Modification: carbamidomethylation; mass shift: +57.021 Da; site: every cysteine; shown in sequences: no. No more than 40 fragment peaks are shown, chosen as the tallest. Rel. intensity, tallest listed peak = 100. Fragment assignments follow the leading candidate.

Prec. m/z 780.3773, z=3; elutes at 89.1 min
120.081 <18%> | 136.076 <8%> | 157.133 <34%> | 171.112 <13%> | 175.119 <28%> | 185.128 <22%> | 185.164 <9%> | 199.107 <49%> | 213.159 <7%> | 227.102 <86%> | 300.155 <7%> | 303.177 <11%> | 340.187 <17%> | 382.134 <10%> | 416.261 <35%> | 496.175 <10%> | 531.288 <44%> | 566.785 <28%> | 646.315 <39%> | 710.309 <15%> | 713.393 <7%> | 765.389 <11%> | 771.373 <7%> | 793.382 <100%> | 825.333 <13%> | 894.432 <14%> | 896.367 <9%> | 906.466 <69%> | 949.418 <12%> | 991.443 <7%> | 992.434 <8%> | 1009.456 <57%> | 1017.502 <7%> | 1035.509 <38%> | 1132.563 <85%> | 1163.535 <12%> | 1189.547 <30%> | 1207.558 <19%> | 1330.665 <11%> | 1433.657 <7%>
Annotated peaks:
- 120.081: immonium F
- 157.133: a2
- 171.112: internal-PT-CO
- 175.119: y1
- 185.128: b2
- 199.107: internal-PT
- 227.102: internal-PE
- 300.155: b3
- 303.177: y2
- 340.187: internal-PEI
- 382.134: internal-HED
- 416.261: y3
- 496.175: internal-NHED
- 531.288: y4
- 566.785: y9²⁺
- 646.315: y5
- 765.389: b7
- 793.382: y6
- 894.432: b8
- 906.466: y7
- 991.443: b9-H2O
- 992.434: b9-NH3
- 1009.456: b9
- 1017.502: y8-H2O
- 1035.509: y8
- 1132.563: y9
- 1189.547: b11-H2O
- 1207.558: b11
- 1330.665: y11
- 1433.657: b13
Matches:
  LADTLNHEDPTPEIFDDIQR: very strong
Formula: C101H155N27O37
Calculated mass: 2338.1077 Da
Intensity explained: 90%
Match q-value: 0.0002
Stretches of unproven order: L1-A2, T4-H7, P10-T11

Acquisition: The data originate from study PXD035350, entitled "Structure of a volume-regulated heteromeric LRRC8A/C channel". The study covers Homo sapiens and Mus musculus. Digested with trypsin. Measured on Orbitrap Exploris 480.